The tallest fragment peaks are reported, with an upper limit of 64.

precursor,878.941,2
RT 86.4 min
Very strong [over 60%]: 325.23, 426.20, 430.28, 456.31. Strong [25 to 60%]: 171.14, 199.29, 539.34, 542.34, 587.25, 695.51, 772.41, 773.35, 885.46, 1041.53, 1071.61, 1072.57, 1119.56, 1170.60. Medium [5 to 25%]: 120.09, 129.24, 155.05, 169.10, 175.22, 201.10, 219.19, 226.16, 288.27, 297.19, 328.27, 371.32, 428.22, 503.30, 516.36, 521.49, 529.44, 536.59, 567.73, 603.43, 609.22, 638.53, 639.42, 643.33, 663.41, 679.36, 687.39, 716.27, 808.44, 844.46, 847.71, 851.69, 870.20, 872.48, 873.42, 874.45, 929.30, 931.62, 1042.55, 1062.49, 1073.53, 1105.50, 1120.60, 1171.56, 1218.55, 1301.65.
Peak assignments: 175.22 y1 | 430.28 y4 | 529.44 y5 | 643.33 y6 | 772.41 y7 | 885.46 y8 | 1041.53 y10 | 521.49 y10²⁺ | 1170.60 y11 | 1301.65 y12 | 155.05 b2 | 325.23 b4 | 456.31 b5 | 587.25 b6 | 716.27 b7 | 773.35 b8 | 872.48 b9 | 297.19 a4 | 428.22 a5 | 844.46 a9 | 870.20 p-H2O²⁺ | 873.42 b9 isotope | 1042.55 y10 isotope | 1171.56 y11 isotope
Interpretation: [Delta:H(2)C(2)]-AGLGMMEGVLENVPSAR
Confidence: 90%
PTMs: an acetaldehyde adduct on the N-terminus
Monoisotopic mass: 1755.8648 Da
Explained intensity: 47%
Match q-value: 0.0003
Order not fixed by the main ion series: A1-G2, L3-G4, P14-A16

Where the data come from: Biological source: Salmonella phage SPN3US. Recorded for this sample: material: cells; medium: M9CA medium with glucose. The peptides result from digestion with trypsin. The mass spectrometer was Orbitrap Fusion Lumos. MS2 resolution: low (0.5 m/z tolerance).